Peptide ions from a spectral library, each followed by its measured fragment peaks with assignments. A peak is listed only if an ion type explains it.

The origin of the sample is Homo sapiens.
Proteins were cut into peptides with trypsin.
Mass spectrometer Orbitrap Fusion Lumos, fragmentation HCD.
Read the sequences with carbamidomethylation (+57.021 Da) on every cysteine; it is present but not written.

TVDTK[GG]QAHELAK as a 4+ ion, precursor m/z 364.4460
147.112=7.9 = y1
173.128=100.0 = a2
183.112=5.8 = b2-18
201.123=17.2 = b2
218.150=8.1 = y2
299.171=4.8 = y5^2
316.151=4.2 = b3
334.690=5.1 = y6^2
346.860=6.5 = y8^3
380.545=9.7 = y9^3
389.714=6.7 = y7-18^2
390.206=9.5 = y7-17^2
398.720=11.6 = y7^2
418.886=15.9 = y10^3
419.220=17.2 = y10^3 M+1
451.909=6.8 = y11^3
460.275=9.6 = y4
510.789=4.2 = y8-18^2
519.787=13.0 = y8^2
570.310=6.5 = y9^2
627.824=4.5 = y10^2
628.327=6.8 = y10^2 M+1
Est. probability: 99%